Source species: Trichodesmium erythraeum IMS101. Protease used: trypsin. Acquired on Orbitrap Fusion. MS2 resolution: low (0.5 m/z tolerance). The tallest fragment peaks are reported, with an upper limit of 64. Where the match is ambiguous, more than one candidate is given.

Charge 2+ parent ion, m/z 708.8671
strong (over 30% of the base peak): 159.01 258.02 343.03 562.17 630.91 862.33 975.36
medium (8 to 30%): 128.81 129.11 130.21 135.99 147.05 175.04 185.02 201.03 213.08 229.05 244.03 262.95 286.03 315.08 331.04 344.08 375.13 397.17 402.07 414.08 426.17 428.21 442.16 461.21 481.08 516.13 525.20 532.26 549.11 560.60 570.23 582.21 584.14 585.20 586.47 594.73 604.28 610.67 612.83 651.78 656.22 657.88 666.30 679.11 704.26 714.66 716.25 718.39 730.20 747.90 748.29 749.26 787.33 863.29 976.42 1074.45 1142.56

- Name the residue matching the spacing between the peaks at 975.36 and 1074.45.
  The observed gap, 99.09, agrees with the residue mass of valine (V), 99.07.

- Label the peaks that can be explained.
  147.05 is y1; 461.21 is y3; 532.26 is y4; 748.29 is y6; 862.33 is y7; 975.36 is y8; 1074.45 is y9; 630.91 is y10++; 343.03 is b3; 442.16 is b4; 1142.56 is b10; 315.08 is a3; 129.11 is a2 or y1-H2O; 159.01 is immonium W; 749.26 is y6 13C; 863.29 is y7 13C; 976.42 is y8 13C

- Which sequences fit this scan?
  1. VGWVINSEAWQK, 99%

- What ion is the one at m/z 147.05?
  The ion at m/z 147.05 is y1, corresponding to the last residue (K), charge 1+.

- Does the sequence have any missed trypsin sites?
  The peptide contains none.

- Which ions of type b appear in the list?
  b3, b4 and b10.

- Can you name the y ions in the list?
  y1, y3, y4, y6, y7, y8, y9 and y10.